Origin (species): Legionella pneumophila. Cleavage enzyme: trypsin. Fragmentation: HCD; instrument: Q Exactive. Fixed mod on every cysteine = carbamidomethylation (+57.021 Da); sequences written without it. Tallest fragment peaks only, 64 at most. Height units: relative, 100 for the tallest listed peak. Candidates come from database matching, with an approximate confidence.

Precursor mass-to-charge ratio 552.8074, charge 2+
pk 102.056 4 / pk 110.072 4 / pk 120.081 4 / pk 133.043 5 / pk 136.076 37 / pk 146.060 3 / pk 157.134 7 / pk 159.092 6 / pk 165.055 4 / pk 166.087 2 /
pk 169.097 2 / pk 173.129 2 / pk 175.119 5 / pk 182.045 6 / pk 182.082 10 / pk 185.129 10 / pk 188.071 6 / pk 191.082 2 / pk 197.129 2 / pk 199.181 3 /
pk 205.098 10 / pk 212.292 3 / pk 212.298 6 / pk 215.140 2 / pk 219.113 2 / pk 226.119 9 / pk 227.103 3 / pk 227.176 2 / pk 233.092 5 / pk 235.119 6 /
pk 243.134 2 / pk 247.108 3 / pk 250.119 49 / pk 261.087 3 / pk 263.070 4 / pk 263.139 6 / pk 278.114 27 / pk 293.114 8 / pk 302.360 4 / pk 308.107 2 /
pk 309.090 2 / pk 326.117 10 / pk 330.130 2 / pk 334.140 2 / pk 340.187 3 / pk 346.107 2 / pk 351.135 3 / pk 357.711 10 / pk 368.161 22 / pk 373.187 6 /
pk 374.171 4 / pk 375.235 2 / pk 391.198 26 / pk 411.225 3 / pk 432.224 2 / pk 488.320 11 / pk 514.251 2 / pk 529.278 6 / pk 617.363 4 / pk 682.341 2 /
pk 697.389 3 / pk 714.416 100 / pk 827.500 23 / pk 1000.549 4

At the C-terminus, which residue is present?
R (arginine).

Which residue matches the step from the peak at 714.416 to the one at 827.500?
Between the peaks lies a gap of 113.084, matching leucine or isoleucine (L/I), for which the residue mass is 113.084.

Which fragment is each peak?
714.42 (y6), 250.12 (a2), 136.08 (Y immonium), 278.11 (b2), 391.20 (b3), 827.50 (y7), 488.32 (y4), 357.71 (y6^2), 373.19 (b3-H2O), 175.12 (y1), 374.17 (b3-NH3), 617.36 (y5), 102.06 (E immonium), 227.10 (internal PE), 697.39 (y6-NH3), 261.09 (b2-NH3), 340.19 (internal LPE), 243.13 (internal EL), 215.14 (internal EL-CO), 375.24 (y3)

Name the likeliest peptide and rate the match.
NYLPELSLR
ID confidence: firm, 99%

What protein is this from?
Peptide MFS transporter (O6C86_09620, A0AAP3HDJ3), residues 10 to 18 (not unique: other genes encoding it, 6).

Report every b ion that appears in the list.
b2 and b3.

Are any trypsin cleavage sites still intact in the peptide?
Zero.

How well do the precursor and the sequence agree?
Taking 552.8060 as the calculated m/z, the error equals +2.5 ppm.